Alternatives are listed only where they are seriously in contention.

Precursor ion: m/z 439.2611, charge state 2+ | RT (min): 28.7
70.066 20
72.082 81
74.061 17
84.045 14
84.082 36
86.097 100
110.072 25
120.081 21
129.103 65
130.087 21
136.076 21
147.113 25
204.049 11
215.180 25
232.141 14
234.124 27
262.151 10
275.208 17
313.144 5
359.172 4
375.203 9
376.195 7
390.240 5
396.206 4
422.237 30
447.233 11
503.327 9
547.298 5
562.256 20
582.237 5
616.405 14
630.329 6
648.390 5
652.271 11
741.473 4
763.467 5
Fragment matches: y1 +K = 147.113; y2 +K = 275.208; y3 +D = 390.240; y5 +LI = 616.405; y6 +F = 763.467; b3 +NFL = 375.203; y1-H2O = 129.103; y1-NH3 = 130.087; a2 = 234.124; Imm-K-NH3 = 84.082; Imm-L/I = 86.097; Imm-F = 120.081
Interpretation: NFLIDKK (0.95)
Formula: C41H68N10O11
Calculated mass: 876.5069 Da
Error: +0.8 ppm
Backbone bonds with an ion: 6 of 6
Species: Plasmodium falciparum
Observed mass: 876.508 Da
Residues whose order the peaks leave open: none

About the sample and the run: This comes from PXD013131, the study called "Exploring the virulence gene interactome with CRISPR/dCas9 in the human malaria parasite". Sample species: Plasmodium falciparum 3D7. Sample conditions: strain: 3D7. The peptides come from proteins digested with trypsin. The spectra come from Q Exactive HF-X, and fragmentation was by HCD.